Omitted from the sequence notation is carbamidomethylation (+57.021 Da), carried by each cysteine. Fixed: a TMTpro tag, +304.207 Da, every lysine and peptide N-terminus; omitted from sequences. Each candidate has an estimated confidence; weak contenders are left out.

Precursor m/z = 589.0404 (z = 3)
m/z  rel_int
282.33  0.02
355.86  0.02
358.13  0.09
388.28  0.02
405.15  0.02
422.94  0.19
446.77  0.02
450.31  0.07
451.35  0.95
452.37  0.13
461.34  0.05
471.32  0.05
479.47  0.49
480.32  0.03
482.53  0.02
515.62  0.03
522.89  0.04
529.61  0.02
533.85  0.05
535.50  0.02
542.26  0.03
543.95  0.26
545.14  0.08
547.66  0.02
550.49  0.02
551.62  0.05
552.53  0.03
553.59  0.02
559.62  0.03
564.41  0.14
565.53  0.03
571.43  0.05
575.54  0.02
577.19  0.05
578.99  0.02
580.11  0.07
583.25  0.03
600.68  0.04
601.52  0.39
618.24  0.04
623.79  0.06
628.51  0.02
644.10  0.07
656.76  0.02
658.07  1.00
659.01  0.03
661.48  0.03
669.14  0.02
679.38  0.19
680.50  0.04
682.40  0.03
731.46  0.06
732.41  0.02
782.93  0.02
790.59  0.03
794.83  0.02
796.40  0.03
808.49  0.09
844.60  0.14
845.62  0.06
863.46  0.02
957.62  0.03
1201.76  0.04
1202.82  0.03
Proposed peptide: EALLLLEDIK
ID confidence: almost certain
Competing matches: -
Molecular formula: C69[13C]14H143N13[15N]4O23
Theoretical neutral mass: 1764.0894 Da
Error: +5.7 ppm
Share of listed intensity explained: 75%
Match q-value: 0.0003
Source protein: Mitochondrial ribonuclease P catalytic subunit (PRORP, O15091)
Protein's organism: Homo sapiens
What each peak is: 451.35 = y1, 564.41 = y2, 679.38 = y3, 808.49 = y4, 461.34 = y5^2+, 731.46 = b4, 844.60 = b5, 422.94 = b5^2+, 957.62 = b6, 479.47 = b6^2+, 543.95 = b7^2+, 1201.76 = b8, 601.52 = b8^2+, 658.07 = b9^2+, 661.48 = y3-H2O, 452.37 = y1 isotope, 565.53 = y2 isotope, 680.50 = y3 isotope, 732.41 = b4 isotope, 845.62 = b5 isotope, 1202.82 = b8 isotope

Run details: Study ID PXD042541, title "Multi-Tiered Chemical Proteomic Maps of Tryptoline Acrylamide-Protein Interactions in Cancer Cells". Origin (species): Homo sapiens. Conditions of this sample: strain: Ramos; material: cells. Protein cleavage by trypsin. Frag. method: CID. The fragment scans are low resolution (about ±0.5 m/z).